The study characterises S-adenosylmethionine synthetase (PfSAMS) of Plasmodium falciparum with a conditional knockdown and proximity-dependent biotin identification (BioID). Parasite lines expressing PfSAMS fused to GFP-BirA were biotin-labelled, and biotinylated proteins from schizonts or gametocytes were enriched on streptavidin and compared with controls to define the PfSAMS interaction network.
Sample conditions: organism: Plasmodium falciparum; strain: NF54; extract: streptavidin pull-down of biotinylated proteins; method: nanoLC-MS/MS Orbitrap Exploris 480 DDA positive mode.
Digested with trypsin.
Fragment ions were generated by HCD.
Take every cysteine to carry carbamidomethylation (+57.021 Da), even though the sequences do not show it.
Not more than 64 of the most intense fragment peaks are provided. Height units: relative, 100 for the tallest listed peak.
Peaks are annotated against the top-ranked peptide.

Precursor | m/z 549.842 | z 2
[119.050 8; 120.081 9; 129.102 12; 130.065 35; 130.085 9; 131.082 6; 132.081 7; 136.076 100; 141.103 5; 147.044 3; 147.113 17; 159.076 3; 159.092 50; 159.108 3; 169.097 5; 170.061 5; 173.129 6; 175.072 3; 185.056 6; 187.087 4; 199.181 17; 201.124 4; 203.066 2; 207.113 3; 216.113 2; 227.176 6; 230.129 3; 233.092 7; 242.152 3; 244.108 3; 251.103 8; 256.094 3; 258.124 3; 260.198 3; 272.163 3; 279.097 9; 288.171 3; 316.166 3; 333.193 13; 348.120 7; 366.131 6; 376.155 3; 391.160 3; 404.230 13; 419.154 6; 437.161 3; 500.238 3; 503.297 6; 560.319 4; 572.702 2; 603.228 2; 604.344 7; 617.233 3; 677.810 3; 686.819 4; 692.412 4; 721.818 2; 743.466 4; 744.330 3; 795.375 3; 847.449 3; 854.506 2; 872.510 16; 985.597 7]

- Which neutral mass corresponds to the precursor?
  M = (m/z − 1.00728) × 2 = 1097.669 Da.

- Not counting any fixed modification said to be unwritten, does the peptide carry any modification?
  No.

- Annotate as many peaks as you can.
  147.113: y1 +K
260.198: y2 +L
743.466: y6
872.510: y7 +E
985.597: y8 +L
227.176: b2 +IL
129.102: y1-H2O
130.085: y1-NH3
854.506: y7-H2O
199.181: a2

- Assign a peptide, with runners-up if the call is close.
  * ILEELQLLK, high

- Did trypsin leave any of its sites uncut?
  Missed sites: 0.

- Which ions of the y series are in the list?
  y1, y2, y6, y7 and y8.

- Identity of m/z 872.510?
  m/z 872.510 corresponds to y7, i.e. the last 7 residues (EELQLLK), charge 1+.